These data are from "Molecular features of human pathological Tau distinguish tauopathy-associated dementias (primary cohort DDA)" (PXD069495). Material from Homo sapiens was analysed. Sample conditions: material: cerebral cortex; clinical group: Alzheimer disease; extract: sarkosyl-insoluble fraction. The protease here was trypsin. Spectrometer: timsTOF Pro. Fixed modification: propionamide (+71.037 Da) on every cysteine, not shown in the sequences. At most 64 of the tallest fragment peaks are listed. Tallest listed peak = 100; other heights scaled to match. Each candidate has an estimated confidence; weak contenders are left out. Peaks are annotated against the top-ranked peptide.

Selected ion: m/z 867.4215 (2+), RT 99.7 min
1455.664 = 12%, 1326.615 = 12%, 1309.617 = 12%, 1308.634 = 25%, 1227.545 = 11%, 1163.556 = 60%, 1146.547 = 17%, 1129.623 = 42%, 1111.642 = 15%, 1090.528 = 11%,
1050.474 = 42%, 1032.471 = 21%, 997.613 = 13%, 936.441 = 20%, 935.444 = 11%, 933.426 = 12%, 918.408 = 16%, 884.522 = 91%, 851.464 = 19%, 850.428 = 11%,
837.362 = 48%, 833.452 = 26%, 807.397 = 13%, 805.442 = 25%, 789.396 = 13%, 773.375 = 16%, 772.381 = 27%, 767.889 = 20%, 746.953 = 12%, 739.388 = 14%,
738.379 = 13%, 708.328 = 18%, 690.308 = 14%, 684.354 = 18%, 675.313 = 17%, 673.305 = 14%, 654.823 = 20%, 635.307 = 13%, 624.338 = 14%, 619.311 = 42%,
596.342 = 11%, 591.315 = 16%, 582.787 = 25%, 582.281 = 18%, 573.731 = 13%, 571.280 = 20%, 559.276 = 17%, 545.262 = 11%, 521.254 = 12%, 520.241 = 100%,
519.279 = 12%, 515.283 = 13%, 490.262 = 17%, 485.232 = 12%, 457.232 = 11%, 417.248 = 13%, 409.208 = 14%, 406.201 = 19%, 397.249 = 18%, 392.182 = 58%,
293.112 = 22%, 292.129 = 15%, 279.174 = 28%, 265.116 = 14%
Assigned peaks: b4 = 520.241; b10 = 1163.556; b3 = 392.182; b9 = 1050.474; b5 = 619.311; y2 = 279.174; b9-H2O = 1032.471; y4 = 571.280; y5 = 684.354; b10-NH3 = 1146.547; a5 = 591.315; internal-LYEI = 519.279; b12 = 1455.664; b11 = 1326.615
Interpretation: DLYQVSNTELYEIF [very high]
Mods: none | Monoisotopic mass: 1732.8196 Da | Precursor error: +5.1 ppm | From protein: Dihydropyrimidinase-related protein 3 (DPYSL3, Q14195) | Cleavage: one end was not made by the enzyme